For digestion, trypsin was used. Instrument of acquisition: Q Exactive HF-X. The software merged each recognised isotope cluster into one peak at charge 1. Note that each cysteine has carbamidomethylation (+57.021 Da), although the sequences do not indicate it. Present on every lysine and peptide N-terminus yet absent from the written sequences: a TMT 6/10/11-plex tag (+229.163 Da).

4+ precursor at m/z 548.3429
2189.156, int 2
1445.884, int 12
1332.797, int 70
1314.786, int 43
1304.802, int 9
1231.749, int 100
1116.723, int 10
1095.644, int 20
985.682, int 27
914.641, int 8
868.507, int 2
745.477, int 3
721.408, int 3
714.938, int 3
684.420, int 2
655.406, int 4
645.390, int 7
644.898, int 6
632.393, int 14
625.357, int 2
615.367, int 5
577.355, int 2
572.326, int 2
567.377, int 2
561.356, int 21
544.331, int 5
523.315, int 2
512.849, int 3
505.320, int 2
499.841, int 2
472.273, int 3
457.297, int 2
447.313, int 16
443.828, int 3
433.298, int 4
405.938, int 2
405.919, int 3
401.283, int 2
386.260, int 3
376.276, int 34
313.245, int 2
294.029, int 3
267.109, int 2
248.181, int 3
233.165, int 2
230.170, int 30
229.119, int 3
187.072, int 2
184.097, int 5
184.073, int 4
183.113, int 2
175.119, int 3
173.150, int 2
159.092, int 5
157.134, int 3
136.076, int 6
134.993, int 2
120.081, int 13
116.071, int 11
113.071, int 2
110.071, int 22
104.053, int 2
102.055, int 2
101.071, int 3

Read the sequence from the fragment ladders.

Converting the precursor at m/z 548.3429 (4+) to neutral mass gives 2189.342 Da.

y-ion ladder, read starting at the C-terminus, from H2O plus a proton (19.018):
y1 376.276: +357.258 = K(+229.16)
y2 447.313: +71.037 = A
y3 561.356: +114.043 = N
y4 632.393: +71.037 = A
y5 745.477: +113.084 = L/I
The whole peptide (MH+) lies 1444.87 above the last y ion, matching an open gap

The b series is read from the N-terminus and starts from a proton (1.007):
b? 914.641: +913.634 = an open gap
b? 985.682: +71.041 = A
b? 1116.723: +131.041 = M
b? 1231.749: +115.026 = D
b? 1332.797: +101.048 = T
b? 1445.884: +113.087 = L/I

Result: [913.634]AMDTLLANAK, incomplete where a mass is shown. Read L as L or I.

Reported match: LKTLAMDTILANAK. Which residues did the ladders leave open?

913.634 Da is (+229.16)-LK(+229.16)TL, whose residues add up to 913.637.
The peptide's calculated mass is 2189.343 Da.

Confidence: firm
Explained peaks:
immonium M 104.05
whole tag 230.17
y1 376.28
b3++ 401.28
y2 447.31
y3-NH3 544.33
y3 561.36
y4-NH3 615.37
y4 632.39
y5 745.48
b4 914.64
b5 985.68
b6 1116.72
b7 1231.75
a8 1304.80
b8-H2O 1314.79
b8 1332.80
b9 1445.88